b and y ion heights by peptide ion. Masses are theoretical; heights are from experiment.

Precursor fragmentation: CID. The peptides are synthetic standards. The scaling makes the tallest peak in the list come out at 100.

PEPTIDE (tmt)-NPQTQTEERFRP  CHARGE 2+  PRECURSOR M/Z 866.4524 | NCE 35
272.172 (Intensität 1) <y2>
344.213 (Intensität 14) <b1>
419.240 (Intensität 3) <y3>
569.324 (Intensität 4) <b3>
575.341 (Intensität 8) <y4>
646.323 (Intensität 2) <y10 2+>
657.336 (Intensität 5) <b9 2+>
670.372 (Intensität 3) <b4>
694.849 (Intensität 19) <y11 2+>
704.384 (Intensität 12) <y5>
730.870 (Intensität 3) <b10 2+>
798.431 (Intensität 5) <b5>
808.921 (Intensität 100) <b11 2+>
833.426 (Intensität 2) <y6>
899.478 (Intensität 3) <b6>
934.474 (Intensität 1) <y7>
1028.521 (Intensität 20) <b7>
1062.533 (Intensität 2) <y8>
1157.564 (Intensität 18) <b8>
1313.665 (Intensität 4) <b9>
1388.692 (Intensität 4) <y11>
1460.733 (Intensität 2) <b10>

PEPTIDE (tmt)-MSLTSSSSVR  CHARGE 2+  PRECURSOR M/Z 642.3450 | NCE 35
274.187 (Intensität 5) <y2>
361.219 (Intensität 39) <y3>
362.185 (Intensität 4) <y7 2+>
448.251 (Intensität 51) <y4>
535.283 (Intensität 11) <y5>
561.327 (Intensität 42) <b3>
622.315 (Intensität 28) <y6>
662.374 (Intensität 31) <b4>
723.363 (Intensität 57) <y7>
749.406 (Intensität 20) <b5>
836.447 (Intensität 54) <y8>
923.479 (Intensität 100) <y9>
1010.503 (Intensität 44) <b8>
1109.571 (Intensität 36) <b9>

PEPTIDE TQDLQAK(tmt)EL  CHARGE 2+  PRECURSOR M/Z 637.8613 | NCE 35
230.114 (Intensität 15) <b2>
261.145 (Intensität 2) <y2>
345.140 (Intensität 21) <b3>
409.253 (Intensität 2) <y5 2+>
458.225 (Intensität 20) <b4>
465.795 (Intensität 2) <y6 2+>
507.793 (Intensität 50) <b7 2+>
523.308 (Intensität 2) <y7 2+>
572.314 (Intensität 100) <b8 2+>
586.283 (Intensität 18) <b5>
587.337 (Intensität 11) <y8 2+>
618.402 (Intensität 39) <y3>
657.320 (Intensität 12) <b6>
689.440 (Intensität 58) <y4>
817.498 (Intensität 43) <y5>
930.582 (Intensität 14) <y6>
1014.578 (Intensität 12) <b7>
1045.609 (Intensität 39) <y7>

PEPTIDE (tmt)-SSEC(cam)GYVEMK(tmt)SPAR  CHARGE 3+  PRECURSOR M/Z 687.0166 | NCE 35
317.202 (Intensität 15) <b1>
343.209 (Intensität 15) <y3>
394.253 (Intensität 8) <y5 2+>
404.234 (Intensität 8) <b2>
430.241 (Intensität 23) <y4>
459.773 (Intensität 85) <y6 2+>
524.295 (Intensität 15) <y7 2+>
533.277 (Intensität 35) <b3>
573.829 (Intensität 19) <y8 2+>
655.360 (Intensität 96) <y9 2+>
693.307 (Intensität 15) <b4>
750.329 (Intensität 46) <b5>
763.886 (Intensität 54) <y11 2+>
787.499 (Intensität 15) <y5>
815.404 (Intensität 81) <b10 2+>
828.408 (Intensität 15) <y12 2+>
858.920 (Intensität 46) <b11 2+>
871.924 (Intensität 50) <y13 2+>
907.447 (Intensität 15) <b12 2+>
913.392 (Intensität 46) <b6>
918.539 (Intensität 27) <y6>
942.965 (Intensität 100) <b13 2+>
1012.461 (Intensität 19) <b7>
1047.582 (Intensität 23) <y7>
1141.503 (Intensität 31) <b8>
1146.650 (Intensität 8) <y8>
1272.544 (Intensität 4) <b9>

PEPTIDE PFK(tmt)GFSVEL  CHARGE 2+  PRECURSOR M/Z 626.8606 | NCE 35
245.128 (Intensität 3) <b2>
261.145 (Intensität 3) <y2>
330.208 (Intensität 8) <b4 2+>
360.213 (Intensität 2) <y3>
403.742 (Intensität 13) <b5 2+>
447.245 (Intensität 16) <y4>
496.792 (Intensität 23) <b7 2+>
504.800 (Intensität 6) <y7 2+>
561.313 (Intensität 100) <b8 2+>
578.334 (Intensität 3) <y8 2+>
594.313 (Intensität 5) <y5>
602.386 (Intensität 35) <b3>
651.335 (Intensität 1) <y6>
659.408 (Intensität 6) <b4>
806.476 (Intensität 23) <b5>
893.508 (Intensität 9) <b6>
992.577 (Intensität 12) <b7>
1008.593 (Intensität 7) <y7>
1155.661 (Intensität 1) <y8>

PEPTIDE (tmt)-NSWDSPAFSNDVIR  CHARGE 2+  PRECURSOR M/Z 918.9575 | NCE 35
344.213 (Intensität 5) <b1>
387.271 (Intensität 12) <y3>
431.245 (Intensität 7) <b2>
502.298 (Intensität 2) <y4>
616.341 (Intensität 2) <y5>
617.324 (Intensität 9) <b3>
703.373 (Intensität 6) <y6>
732.351 (Intensität 100) <b4>
819.383 (Intensität 15) <b5>
850.442 (Intensität 5) <y7>
921.479 (Intensität 2) <y8>
987.473 (Intensität 7) <b7>
1018.532 (Intensität 18) <y9>
1105.564 (Intensität 92) <y10>
1134.542 (Intensität 7) <b8>
1220.591 (Intensität 10) <y11>
1221.574 (Intensität 7) <b9>
1335.617 (Intensität 1) <b10>
1406.670 (Intensität 6) <y12>
1450.644 (Intensität 14) <b11>
1493.702 (Intensität 7) <y13>
1549.712 (Intensität 4) <b12>
1662.796 (Intensität 6) <b13>